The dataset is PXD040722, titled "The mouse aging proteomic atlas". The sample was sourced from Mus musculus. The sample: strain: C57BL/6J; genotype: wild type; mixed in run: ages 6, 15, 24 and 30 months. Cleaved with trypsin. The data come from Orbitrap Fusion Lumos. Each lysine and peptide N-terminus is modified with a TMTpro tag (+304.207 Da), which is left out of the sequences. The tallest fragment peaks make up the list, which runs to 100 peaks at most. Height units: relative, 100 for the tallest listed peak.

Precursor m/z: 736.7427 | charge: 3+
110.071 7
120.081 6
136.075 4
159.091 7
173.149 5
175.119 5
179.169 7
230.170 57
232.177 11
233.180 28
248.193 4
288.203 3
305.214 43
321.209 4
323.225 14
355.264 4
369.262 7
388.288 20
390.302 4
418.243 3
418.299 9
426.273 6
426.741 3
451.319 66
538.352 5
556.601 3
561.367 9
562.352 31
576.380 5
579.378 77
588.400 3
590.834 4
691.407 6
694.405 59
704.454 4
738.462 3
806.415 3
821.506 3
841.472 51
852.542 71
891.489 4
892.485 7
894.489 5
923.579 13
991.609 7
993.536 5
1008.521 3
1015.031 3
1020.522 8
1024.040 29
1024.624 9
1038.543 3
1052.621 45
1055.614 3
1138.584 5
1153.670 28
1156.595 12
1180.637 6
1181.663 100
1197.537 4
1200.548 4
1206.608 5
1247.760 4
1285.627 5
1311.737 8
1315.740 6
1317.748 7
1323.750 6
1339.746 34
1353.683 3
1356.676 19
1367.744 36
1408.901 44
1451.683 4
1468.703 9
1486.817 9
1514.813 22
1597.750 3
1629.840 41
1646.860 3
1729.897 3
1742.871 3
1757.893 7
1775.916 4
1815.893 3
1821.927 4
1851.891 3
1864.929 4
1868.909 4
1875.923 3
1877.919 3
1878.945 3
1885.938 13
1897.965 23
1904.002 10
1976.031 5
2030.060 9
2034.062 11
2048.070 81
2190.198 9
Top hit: KDAEEWFN[Deamidated]QK, 99%
Chemical formula: C82[13C]21H157N17[15N]6O29
Calculated monoisotopic mass: 2207.2044 Da
Precursor mass error: +0.8 ppm
Taxon: Mus musculus
Measured neutral mass: 2207.206 Da
Annotated peaks: 120.081: immonium F, 159.091: immonium W, 305.214: whole tag, 369.262: b1^2, 451.319: y1, 561.367: y2-H2O, 562.352: y2-NH3, 579.378: y2, 694.405: y3, 806.415: b8-H2O^2, 841.472: y4, 852.542: b2, 923.579: b3, 1024.624: a4, 1052.621: b4, 1138.584: y6-H2O, 1153.670: a5, 1156.595: y6, 1181.663: b5, 1285.627: y7, 1339.746: a6, 1356.676: y8, 1367.744: b6, 1486.817: a7, 1514.813: b7, 1629.840: b8, 1729.897: a9, 1757.893: b9